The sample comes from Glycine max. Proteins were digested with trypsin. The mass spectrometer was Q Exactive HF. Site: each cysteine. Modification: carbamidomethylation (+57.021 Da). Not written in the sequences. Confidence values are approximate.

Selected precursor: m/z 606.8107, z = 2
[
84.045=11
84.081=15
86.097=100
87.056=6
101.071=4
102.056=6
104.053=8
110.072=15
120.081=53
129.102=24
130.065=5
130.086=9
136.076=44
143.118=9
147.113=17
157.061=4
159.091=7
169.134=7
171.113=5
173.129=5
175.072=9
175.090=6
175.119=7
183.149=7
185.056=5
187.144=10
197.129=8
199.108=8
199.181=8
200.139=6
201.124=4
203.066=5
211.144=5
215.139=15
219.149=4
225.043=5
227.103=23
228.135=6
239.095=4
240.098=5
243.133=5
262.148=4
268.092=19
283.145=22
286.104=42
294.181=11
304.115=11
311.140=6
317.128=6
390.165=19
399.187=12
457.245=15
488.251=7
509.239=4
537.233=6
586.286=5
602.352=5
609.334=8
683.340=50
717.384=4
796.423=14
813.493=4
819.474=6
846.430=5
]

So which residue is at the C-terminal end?
Lysine, K.

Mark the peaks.
y1 +K = 147.113; y2 +F = 294.181; y3 +Y = 457.245; y4 +E = 586.286; y5 +P = 683.340; y6 +I = 796.423; b2 +DS = 203.066; b3 +T = 304.115; y1-H2O = 129.102; y1-NH3 = 130.086; b2-H2O = 185.056; b3-H2O = 286.104; b4-H2O = 399.187; a2 = 175.072; IP-CO internal = 183.149; TL-CO internal = 187.144; TL-H2O internal = 197.129; PE-CO internal = 199.108; IP internal = 211.144; TL internal = 215.139; PE internal = 227.103; YF-CO internal = 283.145; YF internal = 311.140; PEY internal = 390.165; PEYF internal = 537.233; E-H2O immonium = 84.045; K-NH3 immonium = 84.081; L/I immonium = 86.097; E immonium = 102.056; F immonium = 120.081; Y immonium = 136.076

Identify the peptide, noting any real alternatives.
DSTLIPEYFK (99%)

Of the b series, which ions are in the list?
b2 and b3.